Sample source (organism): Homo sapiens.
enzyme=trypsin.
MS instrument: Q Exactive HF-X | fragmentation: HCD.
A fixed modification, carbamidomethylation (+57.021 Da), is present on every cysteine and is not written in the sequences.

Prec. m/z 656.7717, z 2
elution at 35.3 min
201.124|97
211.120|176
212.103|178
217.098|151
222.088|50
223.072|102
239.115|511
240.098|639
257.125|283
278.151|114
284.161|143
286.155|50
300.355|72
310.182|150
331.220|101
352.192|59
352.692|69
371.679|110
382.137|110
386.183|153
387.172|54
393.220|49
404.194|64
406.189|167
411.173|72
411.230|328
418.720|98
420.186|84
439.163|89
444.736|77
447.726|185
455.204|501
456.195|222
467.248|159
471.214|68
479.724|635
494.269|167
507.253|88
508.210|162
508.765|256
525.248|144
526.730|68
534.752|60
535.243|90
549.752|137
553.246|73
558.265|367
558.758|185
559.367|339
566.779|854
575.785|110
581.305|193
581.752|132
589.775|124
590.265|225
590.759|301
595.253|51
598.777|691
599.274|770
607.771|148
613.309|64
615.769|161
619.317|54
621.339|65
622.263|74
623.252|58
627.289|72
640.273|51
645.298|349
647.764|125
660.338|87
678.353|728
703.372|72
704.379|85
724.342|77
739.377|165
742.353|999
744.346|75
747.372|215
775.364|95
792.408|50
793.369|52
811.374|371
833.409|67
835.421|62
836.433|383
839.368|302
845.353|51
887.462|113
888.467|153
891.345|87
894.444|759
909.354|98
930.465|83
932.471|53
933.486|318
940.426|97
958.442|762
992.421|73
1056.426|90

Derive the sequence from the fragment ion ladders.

From precursor m/z 656.7717 and charge 2+, the neutral mass comes to 1311.529 Da.

Here is the y series, read from the C-terminus and starting from water plus a proton (19.018):
y2 310.182: +291.164 = perhaps K + Y (order unknown)
y3 411.230: +101.048 = T
y4 558.265: +147.035 = M(+15.99)
y5 645.298: +87.033 = S
y6 742.353: +97.055 = P
y7 909.354: +167.001 = S(+79.97)
y8 1056.426: +147.072 = F
MH+ exceeds the last y ion by 256.11, corresponding to tentatively Q + Q

Starting from a proton (1.007), the b series reads from the N-terminus:
b2 257.125: +256.118 = tentatively Q + Q
b3 404.194: +147.069 = F

So far the sequence reads [256.118]FS(+79.97)PSM(+15.99)T[291.164], with masses in place of the unread parts.

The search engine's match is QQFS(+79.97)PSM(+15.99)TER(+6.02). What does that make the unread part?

The gap of 256.118 is QQ, calculated 256.117.
The gap of 291.164 is ER(+6.02), calculated 291.164.
Peptide mass: 1311.526 Da (calculated).

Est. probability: 99%
What each peak is:
b2-H2O	239.115
b2-NH3	240.098
b2	257.125
y2	310.182
y6²⁺	371.679
b3-H2O	386.183
b3-NH3	387.172
y3-H2O	393.220
b3	404.194
y7-H3PO4²⁺	406.189
y3	411.230
y8-H3PO4²⁺	479.724
y4-CH4SO	494.269
y4	558.265
y5-H2O	627.289
y5	645.298
precursor-H2O²⁺	647.764
y6-CH4SO	678.353
y6-H2O	724.342
y6	742.353
y7-H3PO4	811.374
y7-CH4SO	845.353
y7-H2O	891.345
y7	909.354
y8-H3PO4	958.442
y8-CH4SO	992.421
y8	1056.426